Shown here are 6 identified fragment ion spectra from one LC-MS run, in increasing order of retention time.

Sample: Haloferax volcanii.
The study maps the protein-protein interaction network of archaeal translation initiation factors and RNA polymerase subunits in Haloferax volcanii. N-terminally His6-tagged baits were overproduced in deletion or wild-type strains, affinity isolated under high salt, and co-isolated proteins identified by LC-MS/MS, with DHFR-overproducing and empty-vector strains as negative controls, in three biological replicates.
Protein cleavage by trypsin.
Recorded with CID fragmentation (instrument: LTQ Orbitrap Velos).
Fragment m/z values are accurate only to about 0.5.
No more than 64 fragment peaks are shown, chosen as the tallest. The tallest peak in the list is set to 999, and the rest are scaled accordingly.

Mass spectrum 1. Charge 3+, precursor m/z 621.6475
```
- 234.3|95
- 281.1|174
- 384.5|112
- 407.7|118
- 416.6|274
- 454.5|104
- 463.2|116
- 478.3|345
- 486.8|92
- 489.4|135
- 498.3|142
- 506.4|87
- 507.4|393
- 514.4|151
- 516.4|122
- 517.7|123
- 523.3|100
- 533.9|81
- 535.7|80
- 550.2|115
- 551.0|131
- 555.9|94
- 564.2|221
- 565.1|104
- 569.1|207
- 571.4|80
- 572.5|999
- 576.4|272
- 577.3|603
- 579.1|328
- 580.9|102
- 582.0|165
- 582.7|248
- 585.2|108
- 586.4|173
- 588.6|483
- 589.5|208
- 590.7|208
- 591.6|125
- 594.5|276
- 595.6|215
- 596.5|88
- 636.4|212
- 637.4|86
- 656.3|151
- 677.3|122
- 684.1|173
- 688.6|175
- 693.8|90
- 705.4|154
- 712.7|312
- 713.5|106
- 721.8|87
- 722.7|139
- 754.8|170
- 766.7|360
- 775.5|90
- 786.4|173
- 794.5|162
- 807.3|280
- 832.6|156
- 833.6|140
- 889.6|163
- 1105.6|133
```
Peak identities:
- 507.4: y5
- 636.4: y6 +E
- 832.6: y8 +PV
- 889.6: y9 +G
- 576.4: y11^2 +DM[Oxidation]
- 384.5: b4
- 712.7: b7 +QTV
- 516.4: b10^2 +DM[Oxidation]G
- 722.7: b14^2
- 489.4: y5-18
- 637.4: y6+i
- 713.5: b7+i
Potential peptides:
1. RLGGQTVDM[Oxidation]GPVESSSVK (0.90)
Species: Haloferax volcanii

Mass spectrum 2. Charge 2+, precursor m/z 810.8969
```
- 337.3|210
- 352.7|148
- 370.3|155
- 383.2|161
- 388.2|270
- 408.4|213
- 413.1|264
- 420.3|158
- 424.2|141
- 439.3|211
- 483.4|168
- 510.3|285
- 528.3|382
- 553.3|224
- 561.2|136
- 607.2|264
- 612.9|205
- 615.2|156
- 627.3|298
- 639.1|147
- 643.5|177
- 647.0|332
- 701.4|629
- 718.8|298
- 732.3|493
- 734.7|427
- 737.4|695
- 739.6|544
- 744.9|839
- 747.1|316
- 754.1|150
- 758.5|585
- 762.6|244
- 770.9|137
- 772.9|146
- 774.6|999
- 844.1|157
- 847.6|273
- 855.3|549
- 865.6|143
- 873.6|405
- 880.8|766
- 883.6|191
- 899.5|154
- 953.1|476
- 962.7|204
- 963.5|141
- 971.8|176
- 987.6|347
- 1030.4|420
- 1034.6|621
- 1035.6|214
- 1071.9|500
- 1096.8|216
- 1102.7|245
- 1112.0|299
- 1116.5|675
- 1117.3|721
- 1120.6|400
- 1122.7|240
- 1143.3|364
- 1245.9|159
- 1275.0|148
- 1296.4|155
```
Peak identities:
- 734.7: y6
- 847.6: y7 +I
- 962.7: y8 +D
- 1120.6: y10 +SA
- 561.2: y10^2
- 388.2: b4
- 774.6: b8
- 1102.7: y10-18
- 370.3: b4-18
- 483.4: b5-18
- 963.5: y8+i
Potential peptides:
1. MAQGLSADIKTKQDD (0.90)
Species: Haloferax volcanii

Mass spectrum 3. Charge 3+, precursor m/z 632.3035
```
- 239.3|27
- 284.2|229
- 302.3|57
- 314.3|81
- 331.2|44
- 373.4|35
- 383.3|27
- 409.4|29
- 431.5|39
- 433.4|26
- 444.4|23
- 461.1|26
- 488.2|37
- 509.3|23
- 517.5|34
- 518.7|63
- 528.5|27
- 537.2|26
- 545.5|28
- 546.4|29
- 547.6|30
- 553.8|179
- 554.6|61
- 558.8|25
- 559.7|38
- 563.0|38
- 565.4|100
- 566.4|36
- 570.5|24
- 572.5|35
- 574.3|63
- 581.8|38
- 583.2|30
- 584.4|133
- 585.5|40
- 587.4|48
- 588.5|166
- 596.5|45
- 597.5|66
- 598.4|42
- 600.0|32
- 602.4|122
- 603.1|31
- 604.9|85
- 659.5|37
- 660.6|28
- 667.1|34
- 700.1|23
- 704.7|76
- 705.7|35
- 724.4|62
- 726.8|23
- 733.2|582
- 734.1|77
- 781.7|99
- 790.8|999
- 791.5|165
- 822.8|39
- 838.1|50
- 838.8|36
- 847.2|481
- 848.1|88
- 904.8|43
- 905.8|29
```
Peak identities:
- 433.4: y4
- 659.5: y6 +PE
- 553.8: y10^2
- 733.2: y13^2 +GWD
- 790.8: y14^2 +D
- 847.2: y15^2 +I
- 565.4: y15^3
- 488.2: b5
- 602.4: y11-18^2
- 781.7: y14-18^2 or y14-17^2
Potential peptides:
1. SDIDGWDAGRYPEKASK (0.99)
Species: Haloferax volcanii

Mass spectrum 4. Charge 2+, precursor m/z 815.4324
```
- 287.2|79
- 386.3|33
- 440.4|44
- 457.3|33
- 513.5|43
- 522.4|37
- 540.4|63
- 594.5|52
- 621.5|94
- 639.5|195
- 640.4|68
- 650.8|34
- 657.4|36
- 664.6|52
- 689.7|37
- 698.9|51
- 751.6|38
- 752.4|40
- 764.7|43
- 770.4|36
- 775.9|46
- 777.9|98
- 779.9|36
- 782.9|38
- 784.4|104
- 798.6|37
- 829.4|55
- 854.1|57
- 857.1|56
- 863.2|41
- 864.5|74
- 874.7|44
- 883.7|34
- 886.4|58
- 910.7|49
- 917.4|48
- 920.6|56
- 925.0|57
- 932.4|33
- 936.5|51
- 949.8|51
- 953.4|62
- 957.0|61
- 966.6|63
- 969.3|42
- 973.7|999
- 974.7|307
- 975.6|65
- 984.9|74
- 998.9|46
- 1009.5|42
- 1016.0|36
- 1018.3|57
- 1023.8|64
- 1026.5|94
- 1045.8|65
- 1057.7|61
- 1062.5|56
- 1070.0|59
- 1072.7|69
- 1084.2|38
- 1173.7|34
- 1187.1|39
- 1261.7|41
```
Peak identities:
- 664.6: y5
- 973.7: y8 +PIV
- 1072.7: y9 +V
- 1173.7: y10 +T
- 287.2: b3 +SAQ
- 386.3: b4 +V
- 457.3: b5 +A
- 657.4: b7 +TV
- 966.6: b10 +PIV
- 440.4: b5-17
- 540.4: b6-18
- 639.5: b7-18
- 974.7: y8+i
Potential peptides:
1. SAQVATVPIVDNIM[Oxidation]R (0.90)

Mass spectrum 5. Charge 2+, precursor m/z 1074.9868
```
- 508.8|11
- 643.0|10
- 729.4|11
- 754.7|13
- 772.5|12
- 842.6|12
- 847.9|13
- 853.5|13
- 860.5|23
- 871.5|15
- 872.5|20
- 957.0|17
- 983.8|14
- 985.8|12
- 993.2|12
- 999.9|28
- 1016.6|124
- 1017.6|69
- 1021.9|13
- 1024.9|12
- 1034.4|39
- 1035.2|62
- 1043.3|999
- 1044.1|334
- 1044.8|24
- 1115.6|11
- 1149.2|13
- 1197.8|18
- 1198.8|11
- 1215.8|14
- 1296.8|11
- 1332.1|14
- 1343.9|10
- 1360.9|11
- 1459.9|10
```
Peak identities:
- 1016.6: y8
- 1017.6: y8+i
Potential peptides:
1. GGFEFAYVM[Oxidation]DNLAEERER (0.90)

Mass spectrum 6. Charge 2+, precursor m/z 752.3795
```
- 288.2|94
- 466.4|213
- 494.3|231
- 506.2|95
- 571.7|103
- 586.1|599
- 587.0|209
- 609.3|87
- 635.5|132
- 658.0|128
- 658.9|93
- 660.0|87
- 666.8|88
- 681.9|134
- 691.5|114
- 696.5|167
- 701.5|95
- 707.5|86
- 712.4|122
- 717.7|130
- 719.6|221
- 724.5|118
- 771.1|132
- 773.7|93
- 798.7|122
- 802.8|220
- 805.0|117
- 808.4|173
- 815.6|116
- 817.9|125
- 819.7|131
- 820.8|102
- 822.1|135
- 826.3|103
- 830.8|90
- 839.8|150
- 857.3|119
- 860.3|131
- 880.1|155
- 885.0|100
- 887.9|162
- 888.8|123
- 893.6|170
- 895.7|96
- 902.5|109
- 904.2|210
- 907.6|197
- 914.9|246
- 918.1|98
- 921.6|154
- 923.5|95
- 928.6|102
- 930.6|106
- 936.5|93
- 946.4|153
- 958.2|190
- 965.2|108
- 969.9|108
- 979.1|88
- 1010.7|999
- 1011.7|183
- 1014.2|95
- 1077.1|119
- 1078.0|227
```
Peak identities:
- 701.5: y7
- 798.7: y8 +P
- 1010.7: y10 +PD
- 494.3: b4
- 860.3: b8
- 1011.7: y10+i
Potential peptides:
1. YSGWPDPGELVVGK (0.90)
Species: Haloferax volcanii